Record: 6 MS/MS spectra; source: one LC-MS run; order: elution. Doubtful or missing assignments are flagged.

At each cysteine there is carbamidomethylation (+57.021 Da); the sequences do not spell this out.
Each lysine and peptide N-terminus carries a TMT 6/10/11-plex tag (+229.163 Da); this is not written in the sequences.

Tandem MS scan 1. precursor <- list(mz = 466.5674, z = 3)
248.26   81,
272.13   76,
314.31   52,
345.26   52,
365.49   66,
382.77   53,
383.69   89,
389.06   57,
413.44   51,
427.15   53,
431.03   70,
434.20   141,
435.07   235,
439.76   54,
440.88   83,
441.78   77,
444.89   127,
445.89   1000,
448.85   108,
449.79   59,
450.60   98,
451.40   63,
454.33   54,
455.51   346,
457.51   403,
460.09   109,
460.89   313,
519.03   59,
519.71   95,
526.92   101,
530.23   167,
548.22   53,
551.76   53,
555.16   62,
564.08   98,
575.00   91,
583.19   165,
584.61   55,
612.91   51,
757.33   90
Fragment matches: no assignments
Proposed peptide: none found
Measured neutral mass: 1396.680 Da

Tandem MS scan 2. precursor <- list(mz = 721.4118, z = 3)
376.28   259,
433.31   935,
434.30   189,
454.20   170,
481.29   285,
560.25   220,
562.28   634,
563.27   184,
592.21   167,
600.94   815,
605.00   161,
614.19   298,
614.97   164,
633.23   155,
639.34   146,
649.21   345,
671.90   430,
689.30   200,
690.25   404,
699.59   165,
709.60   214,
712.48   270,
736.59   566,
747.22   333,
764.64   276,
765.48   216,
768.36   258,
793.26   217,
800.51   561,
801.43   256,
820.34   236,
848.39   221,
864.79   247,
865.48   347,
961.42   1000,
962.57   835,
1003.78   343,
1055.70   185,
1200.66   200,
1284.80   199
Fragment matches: no assignments
Proposed peptide: unidentified
Measured neutral mass: 2161.214 Da

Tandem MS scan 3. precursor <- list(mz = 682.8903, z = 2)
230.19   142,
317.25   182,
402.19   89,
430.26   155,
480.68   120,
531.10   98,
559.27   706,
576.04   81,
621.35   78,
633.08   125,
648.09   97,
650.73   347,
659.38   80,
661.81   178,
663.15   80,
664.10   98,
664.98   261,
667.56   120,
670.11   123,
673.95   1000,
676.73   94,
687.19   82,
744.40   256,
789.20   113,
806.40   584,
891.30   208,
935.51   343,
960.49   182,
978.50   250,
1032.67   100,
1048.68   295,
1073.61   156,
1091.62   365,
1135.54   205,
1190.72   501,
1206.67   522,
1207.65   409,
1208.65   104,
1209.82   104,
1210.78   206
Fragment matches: no assignments
Proposed peptide: unknown
Measured neutral mass: 1363.766 Da

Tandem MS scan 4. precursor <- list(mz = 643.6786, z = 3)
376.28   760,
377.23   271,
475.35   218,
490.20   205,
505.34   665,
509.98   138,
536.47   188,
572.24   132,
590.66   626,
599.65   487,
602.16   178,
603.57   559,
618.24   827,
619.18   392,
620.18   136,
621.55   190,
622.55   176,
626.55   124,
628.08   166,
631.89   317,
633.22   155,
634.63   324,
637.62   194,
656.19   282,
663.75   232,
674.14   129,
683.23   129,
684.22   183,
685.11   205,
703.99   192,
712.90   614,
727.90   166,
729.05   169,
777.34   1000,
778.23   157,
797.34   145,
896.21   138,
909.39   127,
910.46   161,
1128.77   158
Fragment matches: y1 = 376.28; y1 13C = 377.23; y2 = 505.34; y8²⁺ or b8-H2O²⁺ = 590.66; b8²⁺ = 599.65; b3 = 602.16; y3 = 618.24; y3 13C = 619.18; b9²⁺ or y9-NH3²⁺ = 656.19; b10-H2O²⁺ or y10-H2O²⁺ = 703.99; y10²⁺ or b10²⁺ = 712.90; b11²⁺ = 777.34
Proposed peptide: DCPFFSNTLLEK
Estimated probability: 90%
Runners-up: none in contention
Calculated monoisotopic mass: 1928.0119 Da
Error: +1.1 ppm
Measured neutral mass: 1928.014 Da
Order not fixed by the main ion series: D1-P3, F4-T8

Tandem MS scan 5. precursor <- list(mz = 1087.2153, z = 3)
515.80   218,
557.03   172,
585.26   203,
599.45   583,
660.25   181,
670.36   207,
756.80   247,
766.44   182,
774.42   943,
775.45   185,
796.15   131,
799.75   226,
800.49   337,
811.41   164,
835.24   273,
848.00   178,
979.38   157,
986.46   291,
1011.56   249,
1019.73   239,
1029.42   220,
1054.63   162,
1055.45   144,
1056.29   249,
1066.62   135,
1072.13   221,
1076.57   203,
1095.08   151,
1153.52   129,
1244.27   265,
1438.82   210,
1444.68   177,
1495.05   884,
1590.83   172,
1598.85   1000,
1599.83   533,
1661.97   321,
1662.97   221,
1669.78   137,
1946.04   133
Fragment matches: b4 = 660.25; b5 = 774.42; b5 13C = 775.45; b12²⁺ = 796.15; y13²⁺ = 799.75; y14²⁺ = 835.24; y8 = 986.46; b8-H2O = 1011.56; b8 = 1029.42; b24²⁺ = 1495.05; b12 = 1590.83; y13 = 1598.85; y13 13C = 1599.83; b13 = 1661.97; b13 13C = 1662.97; y14 = 1669.78; y16 = 1946.04
Proposed peptide: FVALNPGTWVEFAPEEQETESHFIPR
Estimated probability: 90%
Runners-up: none in contention
Calculated monoisotopic mass: 3258.6189 Da
Error: +1.6 ppm
Measured neutral mass: 3258.624 Da
Order not fixed by the main ion series: F1-L4, P6-T8, W9-V10, E11-F12, P14-E18, T19-I24, P25-R26

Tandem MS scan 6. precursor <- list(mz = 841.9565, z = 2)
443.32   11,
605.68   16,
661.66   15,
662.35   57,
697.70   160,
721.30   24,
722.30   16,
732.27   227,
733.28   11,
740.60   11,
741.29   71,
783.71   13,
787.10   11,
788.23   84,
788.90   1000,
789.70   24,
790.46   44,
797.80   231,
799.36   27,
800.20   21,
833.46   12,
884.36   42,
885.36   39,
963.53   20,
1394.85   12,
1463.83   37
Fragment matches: no assignments
Proposed peptide: unknown
Measured neutral mass: 1681.898 Da

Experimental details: Source species: Paratrimastix pyriformis. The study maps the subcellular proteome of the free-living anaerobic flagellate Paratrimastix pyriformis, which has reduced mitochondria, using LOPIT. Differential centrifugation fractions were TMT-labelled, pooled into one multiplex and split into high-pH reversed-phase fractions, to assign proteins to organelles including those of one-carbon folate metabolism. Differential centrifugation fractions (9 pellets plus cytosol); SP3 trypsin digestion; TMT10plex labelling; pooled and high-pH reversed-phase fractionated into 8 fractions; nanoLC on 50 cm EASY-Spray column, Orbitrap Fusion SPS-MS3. The enzyme used for digestion was trypsin. Fragment spectra were generated by CID and measured on Orbitrap Fusion. Fragment tolerance: 0.5 m/z.